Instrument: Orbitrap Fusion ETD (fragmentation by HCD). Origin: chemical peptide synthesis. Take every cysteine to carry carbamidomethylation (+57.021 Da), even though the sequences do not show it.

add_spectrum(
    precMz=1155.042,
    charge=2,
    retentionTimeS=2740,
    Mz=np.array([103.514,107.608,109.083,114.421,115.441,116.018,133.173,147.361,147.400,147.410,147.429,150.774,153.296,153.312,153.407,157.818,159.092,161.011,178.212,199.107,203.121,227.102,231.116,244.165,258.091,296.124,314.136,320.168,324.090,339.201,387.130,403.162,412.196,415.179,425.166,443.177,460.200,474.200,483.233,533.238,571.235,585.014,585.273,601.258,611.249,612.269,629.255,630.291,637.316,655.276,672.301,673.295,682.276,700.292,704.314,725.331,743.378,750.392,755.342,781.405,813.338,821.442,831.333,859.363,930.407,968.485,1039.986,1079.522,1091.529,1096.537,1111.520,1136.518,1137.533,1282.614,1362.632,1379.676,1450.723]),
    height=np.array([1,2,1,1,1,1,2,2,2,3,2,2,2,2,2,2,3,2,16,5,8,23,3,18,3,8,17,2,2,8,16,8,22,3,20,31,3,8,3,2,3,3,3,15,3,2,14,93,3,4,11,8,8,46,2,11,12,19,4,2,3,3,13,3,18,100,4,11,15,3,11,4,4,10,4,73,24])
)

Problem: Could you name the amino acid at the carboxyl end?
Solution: Lysine (K).

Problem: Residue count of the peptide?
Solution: Residues: 19.

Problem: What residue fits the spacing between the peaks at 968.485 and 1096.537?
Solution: The observed gap, 128.052, agrees with the residue mass of glutamine (Q), 128.059.

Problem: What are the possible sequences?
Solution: MVPESEWAPWQPQLPCEPK
Match confidence: 0.99

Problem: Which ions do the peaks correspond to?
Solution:
imm W 159.09
PE-CO internal 199.11
a2 203.12
PE internal 227.10
b2 231.12
y2 244.17
PC internal 258.09
PES-H2O internal 296.12
PES internal 314.14
PQL internal 339.20
PCE internal 387.13
SEW internal 403.16
PWQ internal 412.20
PESE internal 443.18
SEWA internal 474.20
APWQ internal 483.23
y4 533.24
PESEW internal 629.26
y5 630.29
PWQPQ internal 637.32
b6-H2O 655.28
PESEWA internal 700.29
PQLPCE internal 725.33
y6 743.38
PWQPQL internal 750.39
b7 859.36
b8 930.41
y8 968.49
y17 2+ 1039.99
y9-NH3 1079.52
y9 1096.54
y10 1282.61
y11 1379.68
y12 1450.72

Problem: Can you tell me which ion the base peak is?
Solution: For m/z 968.485, the assignment is y8: the last 8 residues (PQLPCEPK), charge 1+.

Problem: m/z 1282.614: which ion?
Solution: m/z 1282.614: y10, the last 10 residues (WQPQLPCEPK), charge 1+.